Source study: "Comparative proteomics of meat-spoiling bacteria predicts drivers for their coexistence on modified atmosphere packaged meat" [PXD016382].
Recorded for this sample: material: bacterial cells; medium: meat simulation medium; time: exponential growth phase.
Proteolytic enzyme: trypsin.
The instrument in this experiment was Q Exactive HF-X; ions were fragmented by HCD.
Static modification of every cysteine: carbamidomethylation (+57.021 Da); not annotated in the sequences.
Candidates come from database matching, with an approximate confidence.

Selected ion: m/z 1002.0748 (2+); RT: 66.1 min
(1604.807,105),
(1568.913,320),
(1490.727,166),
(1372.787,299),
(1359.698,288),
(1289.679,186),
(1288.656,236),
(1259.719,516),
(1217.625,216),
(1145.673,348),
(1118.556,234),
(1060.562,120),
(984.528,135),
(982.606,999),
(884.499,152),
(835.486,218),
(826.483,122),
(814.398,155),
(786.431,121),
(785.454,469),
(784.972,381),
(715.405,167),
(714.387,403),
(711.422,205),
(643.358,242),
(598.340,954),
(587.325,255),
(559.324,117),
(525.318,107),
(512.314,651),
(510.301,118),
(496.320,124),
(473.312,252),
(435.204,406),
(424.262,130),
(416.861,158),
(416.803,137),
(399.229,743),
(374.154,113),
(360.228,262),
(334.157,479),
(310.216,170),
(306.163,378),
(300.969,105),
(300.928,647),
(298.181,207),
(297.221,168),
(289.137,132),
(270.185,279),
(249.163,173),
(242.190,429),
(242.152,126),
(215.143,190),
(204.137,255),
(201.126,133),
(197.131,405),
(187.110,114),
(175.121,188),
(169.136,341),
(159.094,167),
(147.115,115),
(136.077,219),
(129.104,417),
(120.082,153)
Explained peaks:
mz,ion
120.082,imm. F
129.104,y1-H2O
136.077,imm. Y
147.115,y1
159.094,imm. W
187.110,y2-NH3
204.137,y2
270.185,internal LGV
298.181,internal TPV
306.163,a2
310.216,internal PVI
334.157,b2
360.228,y4
424.262,internal PVIN
435.204,b3
473.312,y5
510.301,internal PEVAI
587.325,internal PVINY
784.972,y15²⁺
826.483,y16-H2O²⁺
835.486,y16²⁺
982.606,y10
1118.556,b9
1145.673,y11
1259.719,y12
1372.787,y13
1568.913,y15
First choice: WFTPVINYPEVAILGVGK (confidence 90%)
Modified residues: none
Formula: C98H147N21O24
Mass error: +21.1 ppm
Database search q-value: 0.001
Observed mass: 2002.135 Da